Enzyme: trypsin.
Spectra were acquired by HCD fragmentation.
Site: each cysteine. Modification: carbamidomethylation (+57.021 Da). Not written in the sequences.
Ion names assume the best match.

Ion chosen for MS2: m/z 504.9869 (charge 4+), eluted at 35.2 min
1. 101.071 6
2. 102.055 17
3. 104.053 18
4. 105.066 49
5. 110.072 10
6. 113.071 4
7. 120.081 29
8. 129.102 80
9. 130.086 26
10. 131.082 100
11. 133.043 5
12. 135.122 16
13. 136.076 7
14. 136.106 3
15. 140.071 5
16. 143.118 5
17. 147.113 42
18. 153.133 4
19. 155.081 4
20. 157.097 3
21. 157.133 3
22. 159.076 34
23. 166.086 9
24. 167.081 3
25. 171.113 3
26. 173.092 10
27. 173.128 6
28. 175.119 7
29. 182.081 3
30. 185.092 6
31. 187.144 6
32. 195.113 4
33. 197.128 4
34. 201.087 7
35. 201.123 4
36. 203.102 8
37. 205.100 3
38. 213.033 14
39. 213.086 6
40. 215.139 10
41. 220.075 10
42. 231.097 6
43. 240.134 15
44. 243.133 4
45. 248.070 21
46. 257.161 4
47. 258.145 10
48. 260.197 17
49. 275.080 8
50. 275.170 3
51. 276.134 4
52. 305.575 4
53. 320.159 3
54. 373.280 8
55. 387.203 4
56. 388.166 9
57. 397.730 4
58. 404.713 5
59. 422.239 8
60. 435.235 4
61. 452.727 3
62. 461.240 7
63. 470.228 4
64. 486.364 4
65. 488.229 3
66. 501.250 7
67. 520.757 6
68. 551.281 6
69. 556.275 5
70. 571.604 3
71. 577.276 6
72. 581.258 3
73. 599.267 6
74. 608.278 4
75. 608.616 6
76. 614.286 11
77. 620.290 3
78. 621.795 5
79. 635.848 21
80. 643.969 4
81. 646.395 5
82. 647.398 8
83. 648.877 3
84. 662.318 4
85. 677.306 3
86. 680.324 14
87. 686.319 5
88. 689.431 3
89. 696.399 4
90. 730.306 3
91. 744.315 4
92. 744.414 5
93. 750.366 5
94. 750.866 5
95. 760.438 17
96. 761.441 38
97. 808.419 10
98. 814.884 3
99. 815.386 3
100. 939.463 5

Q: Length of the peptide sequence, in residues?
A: Peptide length = 17 residues.

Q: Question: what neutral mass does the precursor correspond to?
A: That works out to 2015.918 Da: (m/z − 1.00728) × 4.

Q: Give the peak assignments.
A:
Q immonium	101.07
E immonium	102.06
M immonium	104.05
F immonium	120.08
y1-H2O	129.10
y1-NH3	130.09
a2	131.08
y1	147.11
b2	159.08
y2-H2O	257.16
y2-NH3	258.15
y2	275.17
y6++	404.71
y3	422.24
y8++	520.76
y4	551.28
y9++	556.28
y14+++	577.28
y15+++	620.29
y10++	621.80
y16+++	643.97
y5-H2O	662.32
y11-H2O++	677.31
y5	680.32
y11++	686.32
y12++	750.37
y12++ isotope	750.87
y6	808.42
y13++	814.88
y13++ isotope	815.39
y7	939.46

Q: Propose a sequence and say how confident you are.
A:
1. SAETEKEMATMKEEFQK, probability 99%
Looks chimeric with: SCNCLLLK, 2+, precursor 504.25. Ions: b2 248.07, y2 260.20, y3 373.28, y4 486.36, y5 646.40, y6 760.44